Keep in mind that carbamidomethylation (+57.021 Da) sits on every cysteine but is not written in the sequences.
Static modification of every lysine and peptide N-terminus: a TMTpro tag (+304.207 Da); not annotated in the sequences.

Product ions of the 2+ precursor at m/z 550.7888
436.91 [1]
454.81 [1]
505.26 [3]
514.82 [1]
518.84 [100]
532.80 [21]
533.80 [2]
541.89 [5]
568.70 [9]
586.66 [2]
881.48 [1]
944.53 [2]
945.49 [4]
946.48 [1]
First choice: AM(+15.99)TQSSR
Match confidence: possible, 60%
Next best: none
Precursor neutral mass: 1099.563 Da
Interpreted peaks: {"505.26": "b2-H2O", "541.89": "p-H2O++"}

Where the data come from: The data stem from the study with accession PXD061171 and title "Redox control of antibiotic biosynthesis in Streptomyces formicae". Taxonomy: Streptomyces formicae. Experimental condition: material: whole-cell biomass; medium: SFM agar; time: 5 days growth. enzyme=trypsin. Precursors were fragmented using CID; instrument: Orbitrap Eclipse. Fragments were measured at unit resolution, so match them within 0.5 m/z.